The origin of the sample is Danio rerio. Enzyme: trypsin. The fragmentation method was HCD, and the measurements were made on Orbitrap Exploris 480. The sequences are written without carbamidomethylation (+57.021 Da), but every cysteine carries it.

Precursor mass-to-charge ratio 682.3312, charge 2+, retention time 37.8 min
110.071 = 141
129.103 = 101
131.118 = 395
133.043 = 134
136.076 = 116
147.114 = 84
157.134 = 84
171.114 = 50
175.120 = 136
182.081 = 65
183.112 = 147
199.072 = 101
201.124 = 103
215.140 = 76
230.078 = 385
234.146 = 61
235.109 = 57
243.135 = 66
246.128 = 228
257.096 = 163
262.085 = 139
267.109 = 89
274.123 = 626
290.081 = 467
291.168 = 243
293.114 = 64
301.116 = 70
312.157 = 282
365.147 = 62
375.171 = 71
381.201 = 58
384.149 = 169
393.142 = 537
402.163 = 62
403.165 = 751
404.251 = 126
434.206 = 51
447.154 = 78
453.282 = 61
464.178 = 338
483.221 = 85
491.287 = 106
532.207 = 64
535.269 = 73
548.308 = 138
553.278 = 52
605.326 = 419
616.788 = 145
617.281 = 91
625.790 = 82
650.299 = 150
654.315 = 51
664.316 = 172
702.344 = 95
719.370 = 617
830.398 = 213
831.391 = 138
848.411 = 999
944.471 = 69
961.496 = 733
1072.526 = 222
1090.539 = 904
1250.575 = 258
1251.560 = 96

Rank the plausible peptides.
ICEIENGGSLGSK
Conf.: almost certain

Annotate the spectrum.
y_9 = 848.41, y_11 = 1090.54, b_3 = 403.17, y_10 = 961.50, b_2 = 274.12, y_8 = 719.37, int CE = 290.08, y_7 = 605.33, y_12 = 1250.58, y_3 = 291.17, a_2 = 246.13, y_11-H2O = 1072.53, y_9-H2O = 830.40, int SL-H2O = 183.11, y_12-H2O^2+ = 616.79, int CE-CO = 262.09, y_6 = 548.31, y_9-NH3 = 831.39, immonium C(cam) = 133.04, y_4 = 404.25, y_5 = 491.29, int SL = 201.12, y_1-H2O = 129.10, y_8-NH3 = 702.34, y_12-NH3^2+ = 617.28, y_1 = 147.11, y_12^2+ = 625.79, int EI-CO = 215.14, a_3 = 375.17, int ENG = 301.12, y_10-NH3 = 944.47, int EI = 243.14, int CEIE = 532.21, y_2 = 234.15, int LG = 171.11

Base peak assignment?
The peak at m/z 848.411 belongs to y_9, i.e. the last 9 residues (ENGGSLGSK), charge 1+.

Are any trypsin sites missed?
None were missed.